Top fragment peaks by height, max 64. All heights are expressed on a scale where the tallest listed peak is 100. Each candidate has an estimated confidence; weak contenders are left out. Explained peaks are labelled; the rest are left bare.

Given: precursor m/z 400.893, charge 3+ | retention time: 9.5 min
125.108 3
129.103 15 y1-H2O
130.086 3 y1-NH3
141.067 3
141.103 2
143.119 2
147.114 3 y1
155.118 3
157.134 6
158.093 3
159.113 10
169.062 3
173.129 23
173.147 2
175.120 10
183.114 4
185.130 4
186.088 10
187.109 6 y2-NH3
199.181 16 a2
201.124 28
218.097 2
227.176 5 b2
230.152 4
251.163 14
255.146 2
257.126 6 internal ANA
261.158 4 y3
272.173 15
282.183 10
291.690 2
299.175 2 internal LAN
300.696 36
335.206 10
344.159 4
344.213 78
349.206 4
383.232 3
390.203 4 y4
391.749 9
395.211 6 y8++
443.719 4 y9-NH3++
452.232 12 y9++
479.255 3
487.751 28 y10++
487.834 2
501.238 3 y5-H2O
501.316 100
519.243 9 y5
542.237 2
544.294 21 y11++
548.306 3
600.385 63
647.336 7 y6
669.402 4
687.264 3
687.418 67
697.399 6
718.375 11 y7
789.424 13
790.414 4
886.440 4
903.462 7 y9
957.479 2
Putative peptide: ILANAAKEEGGK
Estimated probability: 0.99
PTMs: none
Formula: C51H89N15O18
Calculated mass: 1199.6510 Da
Intensity explained: 23%
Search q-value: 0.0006
Protein: Heterodisulfide reductase subunit B (SAMN02745219_03087, A0A1M6L8S5)
Protein positions: 62-73
Observed mass: 1199.657 Da
Order not fixed by the main ion series: none

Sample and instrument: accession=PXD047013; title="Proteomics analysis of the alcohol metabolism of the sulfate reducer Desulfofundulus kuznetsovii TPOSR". The specimen is from Desulfofundulus sp. TPOSR. Sample details: strain: TPOSR (DSM 110707); genome: GCF_011393055.1; material: cells; treatment: lactate (20 mM) as electron donor; time: mid-exponential phase. Proteins were subjected to digestion with trypsin. Which instrument and fragmentation? Orbitrap Exploris 480 and HCD.